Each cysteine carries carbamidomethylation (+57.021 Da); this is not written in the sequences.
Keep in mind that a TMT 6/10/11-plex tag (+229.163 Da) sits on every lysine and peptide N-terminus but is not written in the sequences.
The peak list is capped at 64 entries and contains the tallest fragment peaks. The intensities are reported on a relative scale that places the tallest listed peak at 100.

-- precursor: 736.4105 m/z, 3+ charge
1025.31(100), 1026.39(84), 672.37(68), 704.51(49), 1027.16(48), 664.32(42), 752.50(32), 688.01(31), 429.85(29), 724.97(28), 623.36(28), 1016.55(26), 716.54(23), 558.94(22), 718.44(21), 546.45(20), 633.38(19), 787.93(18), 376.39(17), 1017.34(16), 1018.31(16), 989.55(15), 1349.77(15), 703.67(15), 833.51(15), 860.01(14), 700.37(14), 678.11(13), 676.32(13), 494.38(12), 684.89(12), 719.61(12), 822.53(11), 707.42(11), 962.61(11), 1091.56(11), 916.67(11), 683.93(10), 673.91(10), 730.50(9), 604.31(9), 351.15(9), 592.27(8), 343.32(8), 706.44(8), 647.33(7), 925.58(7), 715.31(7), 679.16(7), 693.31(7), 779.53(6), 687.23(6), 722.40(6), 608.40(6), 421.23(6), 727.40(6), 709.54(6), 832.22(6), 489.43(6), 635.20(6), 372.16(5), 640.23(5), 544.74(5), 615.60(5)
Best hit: KRDEEEEEASGLK
Confidence: high, 99%
PTMs: only the fixed ones | Calculated mass: 2206.2050 Da | Mass error: +2.1 ppm | Intensity explained: 34% | Backbone bonds with an ion: 10 of 12 | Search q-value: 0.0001 | From protein: N-alpha-acetyltransferase 16, NatA auxiliary subunit (NAA16, Q6N069) | Protein positions: 627-639 | Protein's organism: Homo sapiens | Observed mass: 2206.210 Da
Ions assigned:
- y1, 376.39
- y2, 489.43
- y3, 546.45
- y4, 633.38
- y5, 704.51
- y6, 833.51
- y7, 962.61
- y8, 1091.56
- y10, 1349.77
- b3²⁺, 429.85
- b4²⁺, 494.38
- b5²⁺, 558.94
- b6²⁺, 623.36
- b7²⁺, 688.01
- b8²⁺, 752.50
- b9²⁺, 787.93
- b11²⁺, 860.01
- b12²⁺, 916.67
- y4-H2O, 615.60
- b10-H2O²⁺, 822.53
- prec-H2O³⁺, 730.50

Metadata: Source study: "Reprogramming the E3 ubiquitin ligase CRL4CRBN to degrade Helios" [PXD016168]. The sample is from Homo sapiens. Experimental condition: run type: fraction series; strain: Jurkat; material: cells; health: T-cell acute lymphoblastic leukemia cell line; time: 4 hours; tmt channels: vehicle (DMSO) x3, ALV1 1 µM, ALV2 1 µM; fraction: 8. Peptides were generated by digestion with trypsin. Mass spectrometer: Orbitrap Fusion Lumos. Fragmentation method: CID. Fragment m/z values are accurate only to about 0.5.